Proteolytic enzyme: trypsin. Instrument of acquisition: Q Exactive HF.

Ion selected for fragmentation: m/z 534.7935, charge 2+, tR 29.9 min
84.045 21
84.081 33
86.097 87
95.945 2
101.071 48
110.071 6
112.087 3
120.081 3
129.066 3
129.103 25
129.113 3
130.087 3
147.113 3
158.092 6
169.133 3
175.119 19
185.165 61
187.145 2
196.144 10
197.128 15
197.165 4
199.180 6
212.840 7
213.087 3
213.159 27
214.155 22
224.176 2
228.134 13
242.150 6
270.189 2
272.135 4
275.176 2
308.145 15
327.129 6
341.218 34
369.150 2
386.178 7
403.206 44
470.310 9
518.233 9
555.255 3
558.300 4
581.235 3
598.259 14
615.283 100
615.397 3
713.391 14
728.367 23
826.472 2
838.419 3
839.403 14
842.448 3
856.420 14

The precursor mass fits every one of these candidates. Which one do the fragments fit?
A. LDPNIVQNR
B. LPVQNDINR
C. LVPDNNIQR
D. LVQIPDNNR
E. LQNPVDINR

D, that is, LVQIPDNNR. Matched fragment ions of the b and y series: 1 for A, 1 for B, 3 for C, 9 for D and 3 for E.

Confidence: 0.99
Matched peaks:
imm Q-NH3: 84.045
imm L/I: 86.097
imm Q: 101.071
imm R-NH3: 112.087
imm R: 129.113
y1-NH3: 158.092
y1: 175.119
a2: 185.165
internal PD: 213.087
b2: 213.159
internal QI-CO: 214.155
internal VQ: 228.134
internal QI: 242.150
y2-NH3: 272.135
y5++: 308.145
internal PDN: 327.129
b3: 341.218
y3-NH3: 386.178
y3: 403.206
y4: 518.233
y5-NH3: 598.259
y5: 615.283
y6: 728.367
y7-H2O: 838.419
y7-NH3: 839.403
y7: 856.420